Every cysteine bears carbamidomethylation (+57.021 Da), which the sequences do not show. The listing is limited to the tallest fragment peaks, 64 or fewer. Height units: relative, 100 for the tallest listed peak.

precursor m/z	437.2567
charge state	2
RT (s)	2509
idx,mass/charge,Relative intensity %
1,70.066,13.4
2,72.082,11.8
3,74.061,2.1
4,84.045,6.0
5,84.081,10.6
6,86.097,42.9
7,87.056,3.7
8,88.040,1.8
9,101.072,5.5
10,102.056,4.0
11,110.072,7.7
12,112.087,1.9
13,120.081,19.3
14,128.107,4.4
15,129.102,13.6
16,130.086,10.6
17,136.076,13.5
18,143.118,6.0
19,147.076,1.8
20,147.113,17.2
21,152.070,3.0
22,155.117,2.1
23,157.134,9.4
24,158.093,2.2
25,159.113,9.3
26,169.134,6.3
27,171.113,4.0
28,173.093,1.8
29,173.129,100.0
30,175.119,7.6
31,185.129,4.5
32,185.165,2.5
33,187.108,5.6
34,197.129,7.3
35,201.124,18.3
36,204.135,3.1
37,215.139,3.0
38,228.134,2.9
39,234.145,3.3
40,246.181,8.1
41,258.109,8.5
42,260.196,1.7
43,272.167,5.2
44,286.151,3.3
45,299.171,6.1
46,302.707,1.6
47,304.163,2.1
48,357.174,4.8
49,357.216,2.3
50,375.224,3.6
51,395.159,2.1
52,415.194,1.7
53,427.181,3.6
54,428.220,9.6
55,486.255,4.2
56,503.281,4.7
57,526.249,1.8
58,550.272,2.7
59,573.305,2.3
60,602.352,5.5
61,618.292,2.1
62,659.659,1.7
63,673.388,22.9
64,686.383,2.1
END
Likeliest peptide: SIAVQEVK
Chance of being right: 0.99
PTMs: none
Calculated monoisotopic mass: 872.4967 Da
Share of listed intensity explained: 66%
Backbone bonds with an ion: 6 of 7
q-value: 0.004
Source protein: Cuticle protein (CELE_E04F6.8, Q19063)
Fragment ions:
mz,ion
147.113,y1+
246.181,y2+
375.224,y3+
503.281,y4+
602.352,y5+
673.388,y6+
201.124,b2+
129.102,y1-H2O+
130.086,y1-NH3+
357.216,y3-H2O+
486.255,y4-NH3+
173.129,a2+
143.118,internal-AV-CO
157.134,internal-IA-CO
171.113,internal-AV
185.129,internal-IA
228.134,internal-VQ
258.109,internal-QE
299.171,internal-AVQ
357.174,internal-VQE
72.082,immonium V
84.045,immonium E-H2O
84.081,immonium K-NH3
86.097,immonium L/I
101.072,immonium Q
102.056,immonium E

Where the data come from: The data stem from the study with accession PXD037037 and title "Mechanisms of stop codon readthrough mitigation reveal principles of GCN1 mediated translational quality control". Species listed for the study: Caenorhabditis elegans and Homo sapiens. Proteins were cut into peptides with trypsin. The mass spectrometer used was Q Exactive HF, with HCD as the fragmentation method.